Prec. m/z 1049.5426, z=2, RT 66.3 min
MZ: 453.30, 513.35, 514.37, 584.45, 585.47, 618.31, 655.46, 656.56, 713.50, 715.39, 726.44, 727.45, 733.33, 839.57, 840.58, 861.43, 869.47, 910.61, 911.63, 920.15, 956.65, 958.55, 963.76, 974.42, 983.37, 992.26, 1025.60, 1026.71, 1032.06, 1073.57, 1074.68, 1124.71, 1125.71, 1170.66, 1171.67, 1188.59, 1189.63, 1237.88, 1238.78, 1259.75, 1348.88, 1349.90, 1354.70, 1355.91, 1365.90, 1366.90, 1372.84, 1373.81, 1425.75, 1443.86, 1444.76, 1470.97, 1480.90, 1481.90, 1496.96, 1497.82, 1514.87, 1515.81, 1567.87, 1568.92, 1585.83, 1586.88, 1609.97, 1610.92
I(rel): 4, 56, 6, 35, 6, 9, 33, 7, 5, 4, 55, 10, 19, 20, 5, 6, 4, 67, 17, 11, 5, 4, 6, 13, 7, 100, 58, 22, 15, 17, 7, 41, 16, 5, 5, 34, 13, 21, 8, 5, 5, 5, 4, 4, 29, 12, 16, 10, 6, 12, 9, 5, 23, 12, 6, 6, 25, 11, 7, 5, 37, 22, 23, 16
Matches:
1. DGSTKEDQLVDALAAAPIAGR (confidence 0.99)
Molecular formula: C88H148N26O33; Calculated mass: 2097.0702 Da; Error: +0.2 ppm; Intensity explained: 94%; Bonds covered: 16 of 20; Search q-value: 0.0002; Protein match: Precursor of the S-layer proteins (slpA, Q183M8); Residues: 643-663; Taxon: Clostridioides difficile
Identified fragments: 513.35 [y5], 514.37 [y5 M+1], 584.45 [y6], 585.47 [y6 M+1], 618.31 [b6], 655.46 [y7], 656.56 [y7 M+1], 715.39 [b7-H2O], 726.44 [y8], 727.45 [y8 M+1], 733.33 [b7], 839.57 [y9], 840.58 [y9 M+1], 861.43 [b8], 869.47 [y17(2+)], 910.61 [y10], 911.63 [y10 M+1], 920.15 [y18(2+)], 963.76 [y19(2+)], 974.42 [b9], 992.26 [y20(2+)], 1025.60 [y11], 1026.71 [y11 M+1], 1073.57 [b10], 1074.68 [b10 M+1], 1124.71 [y12], 1125.71 [y12 M+1], 1170.66 [b11-H2O], 1188.59 [b11], 1189.63 [b11 M+1], 1237.88 [y13], 1238.78 [y13 M+1], 1259.75 [b12], 1348.88 [y14-NH3], 1349.90 [y14-NH3 M+1], 1354.70 [b13-H2O], 1365.90 [y14], 1366.90 [y14 M+1], 1372.84 [b13], 1373.81 [b13 M+1], 1425.75 [b14-H2O], 1443.86 [b14], 1444.76 [b14 M+1], 1480.90 [y15], 1481.90 [y15 M+1], 1514.87 [b15], 1515.81 [b15 M+1], 1567.87 [b16-H2O], 1585.83 [b16], 1586.88 [b16 M+1], 1609.97 [y16], 1610.92 [y16 M+1]

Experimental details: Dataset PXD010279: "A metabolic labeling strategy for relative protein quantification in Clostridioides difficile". The sample was sourced from Clostridioides difficile 630. For digestion, trypsin was used. Tandem mass spectra were obtained on LTQ Orbitrap Velos by means of CID fragmentation. Low-resolution MS/MS; allow 0.5 m/z on fragment masses.